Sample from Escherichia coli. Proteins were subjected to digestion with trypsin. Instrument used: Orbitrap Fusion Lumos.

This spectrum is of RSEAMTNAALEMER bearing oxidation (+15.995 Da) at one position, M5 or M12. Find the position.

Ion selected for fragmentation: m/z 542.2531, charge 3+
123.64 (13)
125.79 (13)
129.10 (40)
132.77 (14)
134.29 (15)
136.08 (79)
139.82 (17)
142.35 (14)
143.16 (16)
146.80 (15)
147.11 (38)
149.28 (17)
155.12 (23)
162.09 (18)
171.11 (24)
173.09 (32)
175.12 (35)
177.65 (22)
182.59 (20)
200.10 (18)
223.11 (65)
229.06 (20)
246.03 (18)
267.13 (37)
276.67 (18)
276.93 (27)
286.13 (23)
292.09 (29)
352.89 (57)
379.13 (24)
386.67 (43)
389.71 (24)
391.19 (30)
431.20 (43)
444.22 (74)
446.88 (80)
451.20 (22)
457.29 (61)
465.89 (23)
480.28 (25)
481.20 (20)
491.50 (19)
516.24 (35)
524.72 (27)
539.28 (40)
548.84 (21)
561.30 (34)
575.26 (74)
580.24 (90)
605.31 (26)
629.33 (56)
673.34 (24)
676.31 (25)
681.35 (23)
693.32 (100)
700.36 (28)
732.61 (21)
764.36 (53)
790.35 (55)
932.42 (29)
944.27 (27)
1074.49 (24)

The signal assigned to b5+ at 575.26, y4+ at 580.24 and y5+ at 693.32 is compatible with M12 and not with M5. The modified residue is M12: RSEAMTNAALEM[Oxidation]ER.

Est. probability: 99%
Peaks accounted for: y1+ at 175.12, b7-H2O++ at 386.67, b8++ at 431.20, b4+ at 444.22, y3+ at 451.20, y4-CH4SO+ at 516.24, b5+ at 575.26, y4+ at 580.24, y5-CH4SO+ at 629.33, b6+ at 676.31, y5+ at 693.32, y6-CH4SO+ at 700.36, y6+ at 764.36, b7+ at 790.35, b9+ at 932.42